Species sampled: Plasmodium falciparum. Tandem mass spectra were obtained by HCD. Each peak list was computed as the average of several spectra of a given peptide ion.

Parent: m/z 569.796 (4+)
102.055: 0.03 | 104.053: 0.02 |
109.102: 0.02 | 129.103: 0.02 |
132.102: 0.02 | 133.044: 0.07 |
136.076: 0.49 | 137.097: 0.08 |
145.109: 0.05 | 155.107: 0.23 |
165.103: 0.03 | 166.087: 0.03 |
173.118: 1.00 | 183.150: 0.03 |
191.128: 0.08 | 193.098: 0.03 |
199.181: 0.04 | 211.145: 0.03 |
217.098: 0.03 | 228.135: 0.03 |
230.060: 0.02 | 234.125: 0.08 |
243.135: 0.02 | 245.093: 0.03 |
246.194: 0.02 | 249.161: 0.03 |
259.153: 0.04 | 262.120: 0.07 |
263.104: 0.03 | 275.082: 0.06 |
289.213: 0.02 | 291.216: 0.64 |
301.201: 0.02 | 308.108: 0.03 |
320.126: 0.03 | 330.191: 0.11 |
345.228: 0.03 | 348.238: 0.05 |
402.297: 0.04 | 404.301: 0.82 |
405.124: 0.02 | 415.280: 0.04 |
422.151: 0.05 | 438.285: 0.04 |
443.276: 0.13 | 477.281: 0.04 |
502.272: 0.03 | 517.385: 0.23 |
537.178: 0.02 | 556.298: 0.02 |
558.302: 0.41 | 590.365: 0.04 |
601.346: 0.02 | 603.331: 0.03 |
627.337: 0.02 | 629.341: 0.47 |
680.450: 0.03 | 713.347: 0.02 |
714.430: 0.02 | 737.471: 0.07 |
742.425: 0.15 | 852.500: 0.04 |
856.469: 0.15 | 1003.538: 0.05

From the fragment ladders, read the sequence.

In neutral form, the 4+ precursor at m/z 569.796 has a mass of 2275.155 Da.

y ions: C-terminus first, starting mass water plus a proton (19.018):
y1 291.216: +272.198 = K(+144.10)
y2 404.301: +113.085 = L/I
y3 517.385: +113.084 = L/I
y4 680.450: +163.065 = Y
y5 737.471: +57.021 = G
y6 852.500: +115.029 = D
Intact peptide (MH+) less the final y ion: 1423.66 = a stretch of undetermined residues

Reading the b ions from the N-terminus, with a proton (1.007) as the start:
b1 259.153: +258.146 = N with the terminal +144.10
b2 330.191: +71.038 = A
b3 443.276: +113.085 = L/I
b4 558.302: +115.026 = D
b5 629.341: +71.039 = A
b6 742.425: +113.084 = L/I
b7 856.469: +114.044 = N
b8 1003.538: +147.069 = F

The complement of y 852.500 lies 421.13 from b 1003.538: a stretch of undetermined residues

These singly charged ions give only part of the sequence: [iTRAQ4plex]-NALDALNF<gap 421.13>DGYLLK[iTRAQ4plex]. Each L may be isoleucine.

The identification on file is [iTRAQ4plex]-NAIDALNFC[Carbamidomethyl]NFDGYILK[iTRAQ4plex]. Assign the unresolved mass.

C[Carbamidomethyl]NF accounts for the 421.13 gap (calc. 421.142).
Its calculated mass is 2275.155 Da, and the precursor gives 2275.155.

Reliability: firm
Peak identities: 291.216 [y1+ +K[iTRAQ4plex]] | 404.301 [y2+ +L] | 517.385 [y3+ +I] | 680.450 [y4+ +Y] | 737.471 [y5+ +G] | 852.500 [y6+ +D] | 259.153 [b1+ +[iTRAQ4plex]-N] | 330.191 [b2+ +A] | 443.276 [b3+ +I] | 558.302 [b4+ +D] | 629.341 [b5+ +A] | 742.425 [b6+ +L] | 856.469 [b7+ +N] | 1003.538 [b8+ +F] | 415.280 [a3+] | 601.346 [a5+] | 714.430 [a6+] | 228.135 [int LN] | 234.125 [int NF-CO] | 262.120 [int NF] | 263.104 [int FD] | 275.082 [int C[Carbamidomethyl]N] | 308.108 [int FC[Carbamidomethyl]] | 320.126 [int FDG] | 422.151 [int NFC[Carbamidomethyl]] | 537.178 [int C[Carbamidomethyl]NFD] | 133.044 [imm(C(cam))] | 136.076 [imm(Y)] | 145.109 [tag ion]